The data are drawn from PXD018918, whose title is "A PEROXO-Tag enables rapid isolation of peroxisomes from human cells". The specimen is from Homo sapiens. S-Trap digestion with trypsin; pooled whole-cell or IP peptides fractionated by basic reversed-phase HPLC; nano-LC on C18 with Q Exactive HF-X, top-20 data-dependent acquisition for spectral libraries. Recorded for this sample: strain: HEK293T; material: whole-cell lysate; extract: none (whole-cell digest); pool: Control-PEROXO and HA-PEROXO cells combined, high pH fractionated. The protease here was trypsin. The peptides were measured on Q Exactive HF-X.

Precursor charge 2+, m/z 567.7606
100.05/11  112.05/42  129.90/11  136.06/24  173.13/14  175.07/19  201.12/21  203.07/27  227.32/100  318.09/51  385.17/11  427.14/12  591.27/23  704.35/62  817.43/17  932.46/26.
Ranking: {"SDDILEEGEK": 0.90}
Modified residues: none
Molecular formula: C46H75N11O22
Backbone bonds with an ion: 4 of 9
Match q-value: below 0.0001
Protein match: tRNA (guanine(27)-N(2))-dimethyltransferase (TRMT1L, Q7Z2T5)
Organism: Homo sapiens
Neutral mass: 1133.507 Da
Fragment ions:
| m/z | ion |
|---|---|
| 175.07 | a2 |
| 203.07 | b2 |
| 318.09 | b3 |
| 591.27 | y5 |
| 704.35 | y6 |
| 817.43 | y7 |
| 932.46 | y8 |